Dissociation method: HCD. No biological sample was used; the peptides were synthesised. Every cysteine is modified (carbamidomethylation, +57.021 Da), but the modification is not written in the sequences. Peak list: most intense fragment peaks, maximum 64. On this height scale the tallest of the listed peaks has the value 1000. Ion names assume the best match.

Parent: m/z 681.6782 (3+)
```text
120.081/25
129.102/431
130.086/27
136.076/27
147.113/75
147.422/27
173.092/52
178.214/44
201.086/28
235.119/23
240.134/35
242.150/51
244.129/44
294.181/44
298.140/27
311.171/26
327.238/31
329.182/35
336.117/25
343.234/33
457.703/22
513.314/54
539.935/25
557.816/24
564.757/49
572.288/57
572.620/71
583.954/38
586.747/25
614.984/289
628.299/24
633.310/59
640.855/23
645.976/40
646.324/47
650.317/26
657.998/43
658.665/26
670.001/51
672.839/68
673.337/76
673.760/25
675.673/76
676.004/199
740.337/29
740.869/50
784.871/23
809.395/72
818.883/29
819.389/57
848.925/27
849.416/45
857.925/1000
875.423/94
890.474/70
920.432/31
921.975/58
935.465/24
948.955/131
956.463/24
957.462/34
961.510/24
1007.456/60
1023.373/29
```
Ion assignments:
m/z 147.113: y1
m/z 294.181: y2
m/z 740.869: y12++
m/z 809.395: y13++
m/z 857.925: y14++
m/z 572.288: y14+++
m/z 921.975: y15++
m/z 614.984: y15+++
m/z 657.998: y16+++
m/z 201.086: b2
m/z 329.182: b3
m/z 818.883: b14++
m/z 875.423: b15++
m/z 948.955: b16++
m/z 129.102: y1-H2O
m/z 130.086: y1-NH3
m/z 848.925: y14-H2O++
m/z 849.416: y14-NH3++
m/z 311.171: b3-H2O
m/z 673.337: b6-H2O
m/z 173.092: a2
m/z 675.673: precursor-H2O+++
m/z 676.004: precursor-NH3+++
m/z 235.119: internal-PH
m/z 242.150: internal-QL
m/z 120.081: F immonium
m/z 572.620: y14+++ isotope
m/z 819.389: b14++ isotope
ID: AEKPHQNSCNSVRQLFK
Reliability: 0.90
Molecular formula: C86H139N29O27S
Calculated monoisotopic mass: 2042.0116 Da
Mass error: +0.6 ppm
Share of listed intensity explained: 72%